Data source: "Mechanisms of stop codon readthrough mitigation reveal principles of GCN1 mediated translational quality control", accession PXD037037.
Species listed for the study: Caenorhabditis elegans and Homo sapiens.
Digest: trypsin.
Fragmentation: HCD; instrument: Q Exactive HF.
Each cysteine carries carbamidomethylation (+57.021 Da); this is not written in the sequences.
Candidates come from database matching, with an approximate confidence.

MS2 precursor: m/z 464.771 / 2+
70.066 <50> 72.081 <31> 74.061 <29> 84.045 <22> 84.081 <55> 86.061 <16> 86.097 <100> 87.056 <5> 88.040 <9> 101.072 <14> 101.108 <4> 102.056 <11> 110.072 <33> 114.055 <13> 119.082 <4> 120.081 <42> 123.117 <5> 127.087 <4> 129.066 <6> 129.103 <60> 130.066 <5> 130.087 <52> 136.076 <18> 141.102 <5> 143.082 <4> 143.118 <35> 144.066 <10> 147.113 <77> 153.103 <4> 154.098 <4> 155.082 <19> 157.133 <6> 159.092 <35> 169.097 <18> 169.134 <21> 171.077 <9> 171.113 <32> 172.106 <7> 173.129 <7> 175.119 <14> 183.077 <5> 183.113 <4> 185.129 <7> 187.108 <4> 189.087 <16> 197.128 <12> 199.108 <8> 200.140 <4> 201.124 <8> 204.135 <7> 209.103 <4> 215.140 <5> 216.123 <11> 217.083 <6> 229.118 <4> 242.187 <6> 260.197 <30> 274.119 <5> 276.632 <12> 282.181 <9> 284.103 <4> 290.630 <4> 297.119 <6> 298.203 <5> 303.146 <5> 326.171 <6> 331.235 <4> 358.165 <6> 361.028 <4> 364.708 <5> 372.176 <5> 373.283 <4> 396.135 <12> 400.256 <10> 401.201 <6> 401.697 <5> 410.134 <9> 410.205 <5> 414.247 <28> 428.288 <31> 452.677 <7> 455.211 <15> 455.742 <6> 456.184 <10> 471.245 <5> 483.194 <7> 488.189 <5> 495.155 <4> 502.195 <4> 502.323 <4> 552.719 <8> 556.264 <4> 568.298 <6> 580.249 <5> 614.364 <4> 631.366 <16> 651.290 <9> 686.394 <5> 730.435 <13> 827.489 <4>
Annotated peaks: 70.066 imm. P, 72.081 imm. V, 74.061 a1+, 84.045 imm. E-H2O, 84.081 imm. K-NH3, 86.097 imm. L/I, 101.108 imm. K, 102.056 imm. E, 129.103 y1-H2O+, 130.087 y1-NH3+, 147.113 y1+, 171.113 a2+, 199.108 b2+, 242.187 y2-H2O+, 260.197 y2+, 326.171 internal PVE, 372.176 internal EEI, 373.283 y3+, 414.247 y7++, 455.211 internal PVEE, 471.245 internal VEEI, 502.323 y4+, 556.264 b5+, 568.298 internal PVEEI, 631.366 y5+, 730.435 y6+, 827.489 y7+
Top hit: TPVEEIIK
Estimated confidence: 0.99
Formula: C42H73N9O14
Monoisotopic mass: 927.5277 Da
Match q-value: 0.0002
Order taken from the database: none